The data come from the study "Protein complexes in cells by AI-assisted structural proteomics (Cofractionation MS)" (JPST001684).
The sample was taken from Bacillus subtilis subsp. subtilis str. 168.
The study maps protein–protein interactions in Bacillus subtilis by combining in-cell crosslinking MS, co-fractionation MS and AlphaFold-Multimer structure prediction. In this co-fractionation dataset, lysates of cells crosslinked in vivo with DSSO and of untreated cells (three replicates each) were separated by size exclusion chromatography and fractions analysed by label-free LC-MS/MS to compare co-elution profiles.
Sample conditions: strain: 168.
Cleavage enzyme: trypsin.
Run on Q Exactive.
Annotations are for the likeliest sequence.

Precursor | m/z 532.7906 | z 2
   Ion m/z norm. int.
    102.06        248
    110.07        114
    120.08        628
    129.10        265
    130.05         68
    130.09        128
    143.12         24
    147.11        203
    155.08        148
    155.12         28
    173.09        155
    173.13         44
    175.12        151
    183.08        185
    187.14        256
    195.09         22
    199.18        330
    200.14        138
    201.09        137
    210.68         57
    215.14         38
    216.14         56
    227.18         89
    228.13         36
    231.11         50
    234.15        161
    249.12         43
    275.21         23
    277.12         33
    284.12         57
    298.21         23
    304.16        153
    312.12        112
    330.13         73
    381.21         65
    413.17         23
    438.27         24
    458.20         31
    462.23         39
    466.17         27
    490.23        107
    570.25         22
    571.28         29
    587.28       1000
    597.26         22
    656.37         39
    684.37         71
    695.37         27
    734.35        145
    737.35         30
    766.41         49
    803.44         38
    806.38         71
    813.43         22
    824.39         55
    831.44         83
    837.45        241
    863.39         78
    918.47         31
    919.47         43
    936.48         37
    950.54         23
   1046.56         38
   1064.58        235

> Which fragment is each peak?
y1 147.11 | y2 234.15 | y3 381.21 | b4 458.20 | b5 571.28 | b6 684.37 | b7 831.44 | b8 918.47 | y1-H2O 129.10 | y1-NH3 130.09 | y2-H2O 216.14 | b7-H2O 813.43 | a1 102.06 | a6 656.37 | a7 803.44 | parent 1064.58 | immonium F 120.08

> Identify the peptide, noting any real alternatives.
EGDRIIFSK (prob. 0.99)